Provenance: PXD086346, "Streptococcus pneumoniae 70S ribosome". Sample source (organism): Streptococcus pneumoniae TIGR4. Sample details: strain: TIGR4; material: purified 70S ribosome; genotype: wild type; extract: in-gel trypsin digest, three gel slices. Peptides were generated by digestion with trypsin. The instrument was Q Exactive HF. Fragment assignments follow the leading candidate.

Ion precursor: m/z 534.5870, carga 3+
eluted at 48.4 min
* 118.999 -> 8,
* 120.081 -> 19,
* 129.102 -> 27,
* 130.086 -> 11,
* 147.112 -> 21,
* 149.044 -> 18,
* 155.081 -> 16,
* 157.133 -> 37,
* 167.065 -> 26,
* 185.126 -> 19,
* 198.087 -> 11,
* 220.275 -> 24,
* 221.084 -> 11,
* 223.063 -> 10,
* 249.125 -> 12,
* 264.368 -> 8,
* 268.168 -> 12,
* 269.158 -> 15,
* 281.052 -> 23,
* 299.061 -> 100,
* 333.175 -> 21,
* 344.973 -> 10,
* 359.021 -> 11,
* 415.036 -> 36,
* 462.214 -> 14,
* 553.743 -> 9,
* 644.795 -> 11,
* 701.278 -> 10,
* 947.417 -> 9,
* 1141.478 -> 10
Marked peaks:
* 147.112 = y1 +K
* 333.175 = y3 +GE
* 462.214 = y4 +E
* 947.417 = y8
* 644.795 = y11++ +FGH
* 185.126 = b2 +LA
* 129.102 = y1-H2O
* 130.086 = y1-NH3
* 157.133 = a2
* 120.081 = F immonium
First choice: LAEFGHNELEEGEK
Match confidence: 90%
Close rivals: none close
PTMs: none
Molecular formula: C69H104N18O26
Error: +1.4 ppm
Intensity explained: 33%
Cleavages seen: 6 of 13
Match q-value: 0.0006
Protein: P-type Ca(2+) transporter (SP_1551, A0A0H2UQU8)
Protein positions: 54-67
Taxon: Streptococcus pneumoniae
Measured neutral mass: 1600.739 Da